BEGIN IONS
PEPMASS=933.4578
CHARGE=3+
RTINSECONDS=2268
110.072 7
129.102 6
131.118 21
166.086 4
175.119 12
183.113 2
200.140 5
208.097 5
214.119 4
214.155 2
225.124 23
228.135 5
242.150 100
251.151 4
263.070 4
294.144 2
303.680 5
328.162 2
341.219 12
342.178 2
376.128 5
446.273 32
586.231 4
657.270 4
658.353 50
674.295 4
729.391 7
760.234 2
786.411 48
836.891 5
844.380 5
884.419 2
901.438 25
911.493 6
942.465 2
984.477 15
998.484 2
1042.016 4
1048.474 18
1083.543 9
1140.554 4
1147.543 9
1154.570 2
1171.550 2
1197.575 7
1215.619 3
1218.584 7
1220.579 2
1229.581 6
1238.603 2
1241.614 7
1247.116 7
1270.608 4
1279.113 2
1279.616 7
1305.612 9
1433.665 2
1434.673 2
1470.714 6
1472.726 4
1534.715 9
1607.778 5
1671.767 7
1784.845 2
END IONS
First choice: IQVNNM[Oxidation]AQVLHTQSAVM[Oxidation]DGAPDSALR (confidence 0.99)
Elemental formula: C115H192N36O41S2
Theoretical neutral mass: 2797.3487 Da
Precursor error: +1.0 ppm
Matched intensity: 82%
Cleavages seen: 17 of 25
From protein: Transcriptional-regulating factor 1 (TRERF1, Q96PN7)
Location: 157-182
Organism: Homo sapiens
Order not shown by the fragments: I1-Q2, N4-M6, A7-Q8, V9-L10, P21-D22, S23-L25
Fragment ions:
  110.072 imm. H
  175.119 y1
  200.140 int QV-CO
  214.119 int VN
  214.155 a2
  225.124 b2-NH3
  228.135 int QV
  242.150 b2
  251.151 int LH
  263.070 int M[Oxidation]D
  328.162 int VNN
  341.219 b3
  342.178 int QVN
  376.128 int NNM[Oxidation]
  446.273 y4
  658.353 y6
  729.391 y7
  786.411 y8
  884.419 y9-NH3
  901.438 y9
  942.465 y18++
  984.477 y10-CH4SO
  1042.016 y20++
  1048.474 y10
  1083.543 y11-CH4SO
  1147.543 y11
  1197.575 y23-CH4SO++
  1218.584 y12
  1229.581 y23++
  1241.614 y13-CH4SO
  1247.116 y24-CH4SO++
  1270.608 y24-NH3++
  1279.113 y24++
  1305.612 y13
  1433.665 y14
  1434.673 y14 13C
  1470.714 y15-CH4SO
  1534.715 y15
  1607.778 y16-CH4SO
  1671.767 y16

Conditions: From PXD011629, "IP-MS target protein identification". Proteolysis: trypsin. Peptide fragmentation: HCD.